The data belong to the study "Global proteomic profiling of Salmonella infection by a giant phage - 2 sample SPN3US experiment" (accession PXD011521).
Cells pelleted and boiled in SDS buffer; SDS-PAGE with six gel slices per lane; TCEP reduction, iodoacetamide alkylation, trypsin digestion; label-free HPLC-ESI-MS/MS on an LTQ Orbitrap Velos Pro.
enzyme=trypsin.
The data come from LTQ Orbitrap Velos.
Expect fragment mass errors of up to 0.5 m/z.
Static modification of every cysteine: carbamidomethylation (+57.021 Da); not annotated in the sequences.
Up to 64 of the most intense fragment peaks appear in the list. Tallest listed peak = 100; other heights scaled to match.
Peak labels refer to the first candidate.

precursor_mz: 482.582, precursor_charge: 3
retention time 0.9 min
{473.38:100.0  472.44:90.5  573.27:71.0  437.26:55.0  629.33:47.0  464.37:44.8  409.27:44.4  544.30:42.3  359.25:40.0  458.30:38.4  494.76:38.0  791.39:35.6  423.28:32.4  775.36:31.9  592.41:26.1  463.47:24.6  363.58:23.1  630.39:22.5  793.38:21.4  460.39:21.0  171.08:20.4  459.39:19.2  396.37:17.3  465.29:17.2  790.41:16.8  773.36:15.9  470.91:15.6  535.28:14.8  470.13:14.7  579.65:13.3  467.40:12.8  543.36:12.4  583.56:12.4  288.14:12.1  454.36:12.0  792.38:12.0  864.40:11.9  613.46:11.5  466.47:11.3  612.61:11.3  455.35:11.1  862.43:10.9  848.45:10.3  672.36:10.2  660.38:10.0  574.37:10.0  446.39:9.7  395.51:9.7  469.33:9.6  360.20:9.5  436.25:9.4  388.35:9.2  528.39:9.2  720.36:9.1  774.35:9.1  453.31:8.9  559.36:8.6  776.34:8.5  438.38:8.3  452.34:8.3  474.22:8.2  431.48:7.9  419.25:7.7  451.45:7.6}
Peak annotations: 288.14 [y2], 359.25 [y3], 360.20 [y3 13C], 363.58 [b6++], 409.27 [y7++], 437.26 [b7++], 458.30 [y4], 494.76 [b8++], 544.30 [b9++], 573.27 [y5], 574.37 [y5 13C], 629.33 [b5], 630.39 [b5 13C], 720.36 [y6]
Matches: {"VREN[Deamidated]EPFDVALR": "highly likely, 90%"}
PTMs: deamidation on N4; Formula: C63H100N18O21; Backbone bonds with an ion: 6 of 11; Neutral mass: 1444.724 Da